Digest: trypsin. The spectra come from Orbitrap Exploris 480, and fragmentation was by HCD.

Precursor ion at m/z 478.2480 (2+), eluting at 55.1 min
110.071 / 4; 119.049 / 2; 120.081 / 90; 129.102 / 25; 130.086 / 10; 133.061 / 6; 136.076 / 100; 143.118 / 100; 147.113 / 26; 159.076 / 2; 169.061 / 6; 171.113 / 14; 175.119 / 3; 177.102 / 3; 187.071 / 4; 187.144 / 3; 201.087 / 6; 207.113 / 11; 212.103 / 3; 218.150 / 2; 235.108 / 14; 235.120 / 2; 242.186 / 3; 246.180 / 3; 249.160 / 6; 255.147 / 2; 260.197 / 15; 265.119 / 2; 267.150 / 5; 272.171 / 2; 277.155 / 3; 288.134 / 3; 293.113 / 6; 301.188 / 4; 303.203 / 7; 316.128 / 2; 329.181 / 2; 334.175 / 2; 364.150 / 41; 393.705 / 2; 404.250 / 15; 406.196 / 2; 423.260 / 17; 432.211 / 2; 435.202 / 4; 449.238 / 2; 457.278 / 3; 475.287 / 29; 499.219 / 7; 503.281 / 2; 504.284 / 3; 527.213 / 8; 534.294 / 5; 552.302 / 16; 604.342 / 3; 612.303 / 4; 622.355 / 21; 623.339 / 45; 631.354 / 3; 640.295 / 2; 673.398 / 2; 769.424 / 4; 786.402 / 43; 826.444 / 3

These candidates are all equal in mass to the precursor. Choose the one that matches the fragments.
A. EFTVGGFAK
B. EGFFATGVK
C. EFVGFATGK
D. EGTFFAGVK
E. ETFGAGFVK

EGFFATGVK (B).

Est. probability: 0.99
Fragment assignments:
120.081 imm(F)
129.102 y1-H2O
130.086 y1-NH3
147.113 y1
159.076 a2
169.061 b2-H2O
187.071 b2
246.180 y2
303.203 y3
316.128 b3-H2O
329.181 int ATGV
404.250 y4
457.278 y5-H2O
475.287 y5
604.342 y6-H2O
622.355 y6
769.424 y7
826.444 y8
Likely co-fragmented peptide: GLYAEYLK, charge 2, m/z 478.76; its peaks: b2 171.113, y2 260.197, b3 334.175, y3 423.260, y4 552.302, y5 623.339, y6 786.402